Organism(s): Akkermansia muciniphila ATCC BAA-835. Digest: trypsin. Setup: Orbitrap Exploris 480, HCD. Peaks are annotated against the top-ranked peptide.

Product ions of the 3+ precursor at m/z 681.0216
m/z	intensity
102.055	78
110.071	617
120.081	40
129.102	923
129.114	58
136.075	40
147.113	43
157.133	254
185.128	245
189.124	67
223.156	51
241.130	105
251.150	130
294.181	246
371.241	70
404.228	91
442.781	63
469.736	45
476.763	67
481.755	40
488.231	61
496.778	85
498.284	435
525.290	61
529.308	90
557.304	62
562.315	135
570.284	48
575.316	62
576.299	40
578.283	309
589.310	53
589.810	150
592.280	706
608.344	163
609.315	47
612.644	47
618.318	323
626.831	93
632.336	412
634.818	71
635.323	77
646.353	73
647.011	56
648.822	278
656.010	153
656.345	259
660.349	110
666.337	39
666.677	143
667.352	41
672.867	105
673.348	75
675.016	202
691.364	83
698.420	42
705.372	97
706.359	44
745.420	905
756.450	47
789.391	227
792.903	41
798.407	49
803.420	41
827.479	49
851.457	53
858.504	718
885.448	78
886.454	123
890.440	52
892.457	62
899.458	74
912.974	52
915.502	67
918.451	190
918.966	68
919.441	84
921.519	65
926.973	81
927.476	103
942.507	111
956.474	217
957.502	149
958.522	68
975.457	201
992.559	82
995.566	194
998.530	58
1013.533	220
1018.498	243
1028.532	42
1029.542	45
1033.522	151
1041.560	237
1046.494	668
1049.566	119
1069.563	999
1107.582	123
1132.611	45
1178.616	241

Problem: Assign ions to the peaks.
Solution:
- y2 +IG, 189.124
- y5 +RTE, 575.316
- y6 +G, 632.336
- y7 +L, 745.420
- y8 +L, 858.504
- y9 +H, 995.566
- y9++, 498.284
- y11++ +GA, 562.315
- y12++ +E, 626.831
- y13++ +E, 691.364
- y17++, 892.457
- b5, 529.308
- b6 +M, 660.349
- b7 +E, 789.391
- b9 +EG, 975.457
- b9++, 488.231
- b10 +A, 1046.494
- b11++ +H, 592.280
- b12++ +L, 648.822
- b13++ +L, 705.372
- b17++, 926.973
- y5-H2O, 557.304
- y10-NH3, 1049.566
- y10-NH3++, 525.290
- y12-NH3++, 618.318
- b2-NH3, 241.130
- b15-NH3++, 803.420
- a10, 1018.498
- precursor-H2O+++, 675.016
- internal HL-CO, 223.156
- internal HL, 251.150
- immonium E, 102.055
- immonium H, 110.071
- immonium R, 129.114
- b17++ iso1, 927.476

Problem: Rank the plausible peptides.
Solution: TRSLAMEEGAHLLGRTEIG
Assignment confidence: confident
Looks chimeric with: ALADAARETGLKF, charge 2, m/z 681.87; its peaks: b2 185.128, y2 294.181, b8 798.407, b9 899.458, y8 921.519, b10 956.474, y9 992.559, b11 1069.563, y10 1107.582, y11 1178.616